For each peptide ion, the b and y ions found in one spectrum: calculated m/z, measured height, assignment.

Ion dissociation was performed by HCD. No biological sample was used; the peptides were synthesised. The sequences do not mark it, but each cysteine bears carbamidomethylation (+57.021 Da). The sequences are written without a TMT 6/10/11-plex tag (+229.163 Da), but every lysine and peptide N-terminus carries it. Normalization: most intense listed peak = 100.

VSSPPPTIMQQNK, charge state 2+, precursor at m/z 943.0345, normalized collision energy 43
329.239 95 b1
376.276 42 y1
416.271 100 b2
490.319 39 y2
503.303 81 b3
594.834 2 y8^2+
600.355 9 b4
618.377 28 y3
643.360 13 y9^2+
697.408 4 b5
746.436 20 y4
877.476 28 y5
895.509 5 b7
990.560 10 y6
1091.608 2 y7
1188.661 17 y8
1285.714 13 y9
1382.766 5 y10

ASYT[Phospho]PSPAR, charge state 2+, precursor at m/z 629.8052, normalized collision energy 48
175.119 100 y1
301.207 50 b1
343.209 22 y3
388.239 47 b2
527.294 52 y5
551.303 24 b3

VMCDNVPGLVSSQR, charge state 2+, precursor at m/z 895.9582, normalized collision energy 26
175.119 34 y1
329.239 57 b1
390.210 5 y3
460.279 24 b2
477.242 18 y4
576.310 8 y5
620.310 10 b3
689.394 3 y6
735.337 73 b4
746.416 6 y7
843.468 99 y8
849.380 31 b5
942.537 9 y9
948.448 100 b6
1056.580 80 y10
1102.522 6 b8
1171.607 12 y11
1215.606 10 b9
1314.675 17 b10
1331.637 24 y12
1401.707 6 b11
1462.678 52 y13
1616.797 10 b13

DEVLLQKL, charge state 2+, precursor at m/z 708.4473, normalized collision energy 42
345.197 83 b1
474.240 100 b2
489.360 36 y2
573.308 79 b3
617.418 32 y3
642.900 6 b7^2+
686.392 71 b4
730.502 26 y4
799.476 30 b5
843.586 14 y5
927.535 13 b6
942.655 6 y6
1071.698 6 y7

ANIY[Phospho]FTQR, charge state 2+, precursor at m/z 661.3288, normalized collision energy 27
175.119 100 y1
301.207 57 b1
303.178 32 y2
404.225 7 y3
415.250 30 b2
528.334 22 b3
551.294 8 y4
771.364 22 b4
794.323 15 y5
907.407 14 y6
918.432 27 b5
1019.480 20 b6
1021.450 39 y7
1147.539 35 b7

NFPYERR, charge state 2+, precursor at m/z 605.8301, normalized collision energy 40
175.119 100 y1
331.220 7 y2
344.213 40 b1
491.282 40 b2
518.774 4 b6^2+
588.334 3 b3
720.379 4 y5
751.398 11 b4
880.440 16 b5

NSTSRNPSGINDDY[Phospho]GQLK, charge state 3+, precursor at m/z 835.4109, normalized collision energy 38
344.213 24 b1
376.276 100 y1
388.217 41 b5^2+
431.245 32 b2
445.238 46 b6^2+
489.360 52 y2
493.764 5 b7^2+
532.293 13 b3
537.281 14 b8^2+
565.791 32 b9^2+
617.418 16 y3
619.325 14 b4
622.333 22 b10^2+
674.440 42 y4
679.355 32 b11^2+
736.868 84 b12^2+
775.426 12 b5
794.382 89 b13^2+
889.469 14 b6
915.896 6 b14^2+
917.469 36 y5
944.407 6 b15^2+
986.970 4 y15^2+
1008.437 15 b16^2+
1032.496 35 y6
1037.494 3 y16^2+
1064.979 5 b17^2+
1081.010 3 y17^2+
1147.523 12 y7
1243.659 5 b10
1261.566 10 y8
1431.672 7 y10
1472.729 6 b12
1587.756 4 b13
1615.757 5 y12

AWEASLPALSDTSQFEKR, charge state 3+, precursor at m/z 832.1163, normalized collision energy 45
175.119 37 y1
266.692 12 y2^2+
301.207 92 b1
468.777 2 y5^2+
487.287 48 b2
512.293 3 y6^2+
532.377 28 y2
562.817 16 y7^2+
616.329 100 b3
620.330 1 y8^2+
661.419 4 y3
663.846 1 y9^2+
687.366 79 b4
720.388 2 y10^2+
774.398 99 b5
804.433 5 y12^2+
808.488 7 y4
887.482 31 b6
904.491 1 y14^2+
936.546 4 y5
984.535 3 b7
1023.578 8 y6
1055.572 7 b8
1124.626 24 y7
1239.653 5 y8
1326.685 10 y9
1439.769 4 y10
1510.806 4 y11
1607.859 12 y12

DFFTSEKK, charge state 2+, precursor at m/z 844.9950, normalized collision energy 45
345.197 100 b1
376.276 30 y1
475.308 1 y4^2+
492.266 40 b2
639.334 26 b3
657.361 2 b7^2+
672.900 3 y7^2+
733.534 16 y2
740.382 12 b4
827.414 8 b5
862.576 5 y3
949.608 9 y4
956.456 8 b6
1050.656 7 y5
1197.724 3 y6
1313.714 2 b7
1344.793 4 y7

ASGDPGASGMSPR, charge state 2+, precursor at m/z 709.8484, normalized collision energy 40
175.119 10 y1
272.172 10 y2
301.207 11 b1
359.204 2 y3
388.239 3 b2
445.261 3 b3
547.266 3 y5
560.288 59 b4
634.298 2 y6
714.362 8 b6
762.356 3 y8
785.399 4 b7
859.409 100 y9
872.431 2 b8
929.453 8 b9
1060.493 2 b10
1118.490 4 y12
1147.525 2 b11

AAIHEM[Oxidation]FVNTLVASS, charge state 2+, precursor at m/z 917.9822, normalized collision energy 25
193.082 1 y2
363.187 1 y4
372.244 1 b2
476.271 1 y5
485.328 3 b3
523.271 6 b7^2+
572.805 17 b8^2+
577.319 1 y6
622.387 3 b4
629.826 20 b9^2+
680.350 52 b10^2+
736.892 73 b11^2+
751.430 3 b5
786.426 100 b12^2+
790.430 3 y8
821.945 53 b13^2+
865.461 15 b14^2+
898.465 3 b6
1045.534 2 b7
1144.602 6 b8
1258.645 3 b9

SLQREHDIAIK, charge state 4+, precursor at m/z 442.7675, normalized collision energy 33
245.184 1 y2^2+
327.521 5 b6^3+
357.727 1 b4^2+
365.863 45 b7^3+
376.276 55 y1
403.558 3 b8^3+
422.248 4 b5^2+
427.237 1 b9^3+
489.360 31 y2
490.777 14 b6^2+
548.291 100 b7^2+
560.397 24 y3
604.833 15 b8^2+
640.351 18 b9^2+
673.481 1 y4

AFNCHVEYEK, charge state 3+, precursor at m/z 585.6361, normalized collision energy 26
334.694 2 y3^2+
376.276 15 y1
430.208 100 b5^2+
448.750 3 y5^2+
479.742 67 b6^2+
505.318 21 y2
517.279 6 y6^2+
544.263 68 b7^2+
562.319 6 b3
597.295 2 y7^2+
625.795 15 b8^2+
668.382 47 y3
690.316 10 b9^2+
722.349 33 b4
797.424 97 y4
859.408 13 b5
896.493 32 y5

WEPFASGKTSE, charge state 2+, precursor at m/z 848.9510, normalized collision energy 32
416.250 41 b1
545.292 100 b2
576.809 2 y9^2+
642.345 4 b3
681.385 9 b8^2+
693.398 4 y4
731.908 10 b9^2+
750.419 12 y5
775.424 7 b10^2+
789.413 7 b4
837.452 16 y6
860.450 8 b5
908.489 12 y7
947.482 3 b6
1055.557 5 y8
1152.610 67 y9
1281.652 14 y10